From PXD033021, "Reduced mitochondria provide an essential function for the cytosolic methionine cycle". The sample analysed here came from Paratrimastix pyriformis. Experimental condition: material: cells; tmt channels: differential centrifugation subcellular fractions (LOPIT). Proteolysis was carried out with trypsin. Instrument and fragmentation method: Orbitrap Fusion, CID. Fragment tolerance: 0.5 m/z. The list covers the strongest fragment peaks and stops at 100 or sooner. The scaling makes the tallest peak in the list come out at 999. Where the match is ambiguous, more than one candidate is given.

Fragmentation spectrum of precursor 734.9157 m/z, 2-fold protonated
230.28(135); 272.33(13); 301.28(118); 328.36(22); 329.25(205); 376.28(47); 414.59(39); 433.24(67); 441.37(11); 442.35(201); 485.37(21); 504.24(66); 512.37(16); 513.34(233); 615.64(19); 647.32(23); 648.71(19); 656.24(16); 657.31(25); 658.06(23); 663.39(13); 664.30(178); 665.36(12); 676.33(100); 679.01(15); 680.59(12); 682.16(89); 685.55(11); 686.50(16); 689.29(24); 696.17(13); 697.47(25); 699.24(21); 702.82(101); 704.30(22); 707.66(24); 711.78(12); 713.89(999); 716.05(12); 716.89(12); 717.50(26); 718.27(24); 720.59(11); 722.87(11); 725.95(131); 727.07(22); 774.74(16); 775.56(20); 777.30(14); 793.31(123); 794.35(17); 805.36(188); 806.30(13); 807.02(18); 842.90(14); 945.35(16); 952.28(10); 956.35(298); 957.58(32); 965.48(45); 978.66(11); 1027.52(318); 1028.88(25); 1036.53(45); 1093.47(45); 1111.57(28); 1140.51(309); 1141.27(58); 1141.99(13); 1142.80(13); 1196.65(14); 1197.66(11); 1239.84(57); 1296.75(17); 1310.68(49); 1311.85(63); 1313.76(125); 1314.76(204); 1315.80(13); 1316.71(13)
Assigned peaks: a1 at 301.28 | b1 at 329.25 | y1 at 376.28 | y2 at 433.24 | b2 at 442.35 | a3 at 485.37 | y3 at 504.24 | b3 at 513.34 | y4-NH3 at 647.32 | y4 at 664.30 | y4 13C at 665.36 | b4 at 676.33 | parent-H2O^2 at 725.95 | y5 at 793.31 | y5 13C at 794.35 | b5 at 805.36 | b5 13C at 806.30 | y6 at 956.35 | b6 at 965.48 | y7 at 1027.52 | b7 at 1036.53 | b8 at 1093.47 | y8 at 1140.51
Hits:
- (tmt)-VIAYEC(cam)AGK(tmt) | high
Theoretical neutral mass: 1467.8161 Da | Precursor error: +0.5 ppm | Share of listed intensity explained: 51% | Cleavages seen: 8 of 8 | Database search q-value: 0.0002 | Species: Paratrimastix pyriformis | Observed mass: 1467.817 Da